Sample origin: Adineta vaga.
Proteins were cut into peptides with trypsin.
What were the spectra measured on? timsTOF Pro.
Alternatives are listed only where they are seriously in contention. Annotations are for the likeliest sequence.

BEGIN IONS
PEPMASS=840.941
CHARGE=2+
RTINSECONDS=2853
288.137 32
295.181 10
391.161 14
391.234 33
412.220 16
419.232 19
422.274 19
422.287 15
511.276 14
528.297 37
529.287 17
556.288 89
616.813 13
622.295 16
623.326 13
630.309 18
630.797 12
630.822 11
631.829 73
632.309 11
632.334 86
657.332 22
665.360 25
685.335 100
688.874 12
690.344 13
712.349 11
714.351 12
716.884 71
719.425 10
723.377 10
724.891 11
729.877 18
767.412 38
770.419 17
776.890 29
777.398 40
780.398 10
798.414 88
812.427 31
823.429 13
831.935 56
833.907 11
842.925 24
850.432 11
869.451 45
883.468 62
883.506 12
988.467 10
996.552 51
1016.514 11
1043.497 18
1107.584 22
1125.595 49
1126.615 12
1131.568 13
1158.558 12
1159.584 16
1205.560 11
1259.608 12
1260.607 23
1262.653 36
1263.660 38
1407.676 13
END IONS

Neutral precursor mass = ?
Neutral mass: 1679.867 Da; formula: (m/z − 1.00728) × 2.

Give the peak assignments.
mz,ion
685.335,b6
556.288,b5
798.414,b7
632.334,y10++ M+1
631.829,y10++
716.884,y12++
883.468,y7
831.935,precursor-H2O++
996.552,y8
1125.595,y9
869.451,b8
1263.660,y10 M+1
767.412,y13++
528.297,a5
1262.653,y10
391.234,a4
288.137,b3-H2O
812.427,y6
665.360,y5
657.332,a6
1107.584,y9-H2O
422.274,y3
419.232,b4
630.309,b11++
770.419,a7
391.161,internal FNE
623.326,y10-NH3++
1259.608,b11
1016.514,b9
780.398,b7-H2O

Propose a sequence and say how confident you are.
FTGIHEIAFNEFKK, 0.99

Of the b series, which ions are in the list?
b4, b5, b6, b7, b8, b9 and b11.